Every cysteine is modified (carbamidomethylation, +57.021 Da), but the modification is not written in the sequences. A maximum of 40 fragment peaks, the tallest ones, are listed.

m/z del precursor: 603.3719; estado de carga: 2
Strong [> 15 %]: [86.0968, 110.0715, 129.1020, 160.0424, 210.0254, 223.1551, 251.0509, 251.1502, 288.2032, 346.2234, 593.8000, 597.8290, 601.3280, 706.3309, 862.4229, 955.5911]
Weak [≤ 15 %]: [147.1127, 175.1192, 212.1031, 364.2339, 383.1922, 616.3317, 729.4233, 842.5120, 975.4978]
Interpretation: HILIKPSEIR 99%
Modified residues: none | Precursor error: +0.0 ppm | Protein match: Chaperone SurA (surA, Q88QT4) | Location: 282-291 | Measured neutral mass: 1204.729 Da
Peak assignments: immonium L/I 86.10 | immonium H 110.07 | y1 175.12 | a2 223.16 | b2 251.15 | y2 288.20 | b3-H2O 346.22 | b3 364.23 | y5 601.33 | y6 729.42 | y7 842.51 | y8 955.59

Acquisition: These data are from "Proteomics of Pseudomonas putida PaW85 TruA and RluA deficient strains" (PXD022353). Sample from Pseudomonas putida KT2440. Sample details: strain: PaW85 (KT2440 isogenic); material: whole cells; genotype: truA deletion; medium: M9 glucose + casamino acids; time: mid-log phase. enzyme=trypsin. The data come from LTQ Orbitrap XL.